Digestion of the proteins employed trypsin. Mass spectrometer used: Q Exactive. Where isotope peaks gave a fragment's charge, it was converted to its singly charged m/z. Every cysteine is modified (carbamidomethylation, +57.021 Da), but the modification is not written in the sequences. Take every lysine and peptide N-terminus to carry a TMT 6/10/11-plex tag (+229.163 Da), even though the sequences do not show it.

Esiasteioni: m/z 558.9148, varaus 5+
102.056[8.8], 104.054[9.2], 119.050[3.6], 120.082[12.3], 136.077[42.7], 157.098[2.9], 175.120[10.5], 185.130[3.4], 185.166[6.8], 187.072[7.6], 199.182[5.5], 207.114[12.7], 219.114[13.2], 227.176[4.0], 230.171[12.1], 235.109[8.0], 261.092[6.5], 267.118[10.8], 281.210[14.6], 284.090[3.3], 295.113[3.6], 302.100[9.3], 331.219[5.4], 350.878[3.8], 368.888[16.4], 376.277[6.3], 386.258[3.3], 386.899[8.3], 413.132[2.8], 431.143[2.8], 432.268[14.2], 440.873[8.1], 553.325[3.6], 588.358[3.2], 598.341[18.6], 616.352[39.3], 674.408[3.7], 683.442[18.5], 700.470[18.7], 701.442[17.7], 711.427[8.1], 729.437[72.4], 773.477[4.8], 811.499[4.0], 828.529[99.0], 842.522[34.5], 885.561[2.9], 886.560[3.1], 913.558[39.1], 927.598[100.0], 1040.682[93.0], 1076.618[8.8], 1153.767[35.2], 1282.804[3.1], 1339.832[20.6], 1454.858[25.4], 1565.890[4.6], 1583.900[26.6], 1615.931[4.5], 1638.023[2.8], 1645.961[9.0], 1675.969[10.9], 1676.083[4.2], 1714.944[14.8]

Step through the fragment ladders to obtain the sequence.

The neutral mass of the precursor (m/z 558.9148, 5+) is 2789.538 Da.

The y series goes from the C-terminus, and its starting value is water plus a proton (19.018):
y1 175.120: +156.102 = R
y? 700.470: +525.350 = a gap, left open
y? 828.529: +128.059 = possibly Q, or A + G
y? 927.598: +99.069 = V
y? 1040.682: +113.084 = L/I
y? 1153.767: +113.085 = L/I
y? 1282.804: +129.037 = E
y? 1339.832: +57.028 = G
y? 1454.858: +115.026 = D
y? 1583.900: +129.042 = E
y? 1714.944: +131.044 = M
Step from the final y ion to the whole peptide (MH+): 1075.60 = a gap, left open

We read the b series from the N-terminus, starting from a proton (1.007):
b1 331.219: +330.212 = T with the terminal +229.16
b2 432.268: +101.049 = T
b4 616.352: +184.084 = possibly P + S
b5 729.437: +113.085 = L/I
b6 842.522: +113.085 = L/I
b7 913.558: +71.036 = A
b8 1076.618: +163.060 = Y

Reading, N- to C-terminus: TT<gap 184.084>LLAYMEDGELLV<gap 128.059><gap 525.350>R (unresolved stretches are given as masses). L is written for L/I.

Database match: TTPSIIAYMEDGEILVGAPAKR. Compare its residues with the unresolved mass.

184.084 Da is PS, whose residues add up to 184.085.
128.059 Da is GA, whose residues add up to 128.059.
525.350 Da is PAK(tmt), whose residues add up to 525.348.
The whole peptide comes to 2789.540 Da, against 2789.538 measured.

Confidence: 99%
Assignments: 102.056: imm. E, 104.054: imm. M, 136.077: imm. Y, 157.098: internal-VG, 175.120: y1, 185.130: internal-IA, 187.072: internal-GE, 199.182: internal-II-CO, 207.114: internal-AY-CO, 227.176: internal-II, 230.171: cleaved tag, 235.109: internal-AY, 261.092: internal-ME, 267.118: internal-YM-CO, 284.090: internal-EDG-H2O, 295.113: internal-YM, 302.100: internal-EDG, 331.219: b1, 386.258: y5++, 431.143: internal-EDGE, 432.268: b2, 588.358: a4, 598.341: b4-H2O, 616.352: b4, 683.442: y4-NH3, 700.470: y4, 701.442: a5, 711.427: b5-H2O, 729.437: b5, 811.499: y6-NH3, 828.529: y6, 842.522: b6, 885.561: a7, 886.560: a7 13C, 913.558: b7, 927.598: y7, 1040.682: y8, 1076.618: b8, 1153.767: y9, 1282.804: y10, 1339.832: y11, 1454.858: y12, 1565.890: y13-H2O, 1583.900: y13, 1714.944: y14